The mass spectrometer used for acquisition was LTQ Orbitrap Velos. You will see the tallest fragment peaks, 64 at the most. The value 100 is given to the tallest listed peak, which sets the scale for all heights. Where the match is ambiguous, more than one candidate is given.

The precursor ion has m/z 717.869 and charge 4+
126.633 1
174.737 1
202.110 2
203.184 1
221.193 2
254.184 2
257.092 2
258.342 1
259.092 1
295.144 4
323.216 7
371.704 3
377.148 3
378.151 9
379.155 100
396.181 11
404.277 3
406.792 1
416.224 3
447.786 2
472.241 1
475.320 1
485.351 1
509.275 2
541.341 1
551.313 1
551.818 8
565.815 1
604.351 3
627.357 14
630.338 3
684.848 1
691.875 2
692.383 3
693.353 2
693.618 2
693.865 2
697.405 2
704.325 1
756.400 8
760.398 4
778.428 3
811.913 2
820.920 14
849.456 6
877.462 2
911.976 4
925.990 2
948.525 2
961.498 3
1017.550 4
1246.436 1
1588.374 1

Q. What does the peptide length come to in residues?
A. Its length is 20 residues.

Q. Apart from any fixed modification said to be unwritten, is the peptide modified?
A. The answer is yes: an iTRAQ 8-plex tag on the N-terminus, phosphorylation on S8 and an iTRAQ 8-plex tag on K18.

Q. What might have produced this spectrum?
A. (itraq8)-VAESSAVS(ph)IEEEPFDSSK(itraq8)LR, 99%

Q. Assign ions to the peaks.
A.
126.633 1 n/a
174.737 1 n/a
202.110 2 n/a
203.184 1 n/a
221.193 2 n/a
254.184 2 n/a
257.092 2 n/a
258.342 1 n/a
259.092 1 n/a
295.144 4 n/a
323.216 7 n/a
371.704 3 n/a
377.148 3 n/a
378.151 9 n/a
379.155 100 n/a
396.181 11 n/a
404.277 3 b1
406.792 1 n/a
416.224 3 n/a
447.786 2 y5^2+
472.241 1 n/a
475.320 1 b2
485.351 1 n/a
509.275 2 n/a
541.341 1 n/a
551.313 1 n/a
551.818 8 n/a
565.815 1 n/a
604.351 3 b3
627.357 14 y8^2+
630.338 3 n/a
684.848 1 n/a
691.875 2 y9^2+
692.383 3 y9^2+ M+1
693.353 2 n/a
693.618 2 n/a
693.865 2 n/a
697.405 2 n/a
704.325 1 n/a
756.400 8 y10^2+
760.398 4 n/a
778.428 3 b5
811.913 2 y11-H2O^2+
820.920 14 y11^2+
849.456 6 b6
877.462 2 y12^2+
911.976 4 y13-H3PO4^2+
925.990 2 n/a
948.525 2 b7
961.498 3 y14-H3PO4^2+
1017.550 4 b8-H3PO4
1246.436 1 n/a
1588.374 1 n/a

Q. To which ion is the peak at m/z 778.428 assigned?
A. The ion b5 accounts for m/z 778.428: the first 5 residues (VAESS), charge 1+.

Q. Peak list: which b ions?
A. b1, b2, b3, b5, b6 and b7.

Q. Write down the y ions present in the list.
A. y5, y8, y9, y10, y11 and y12.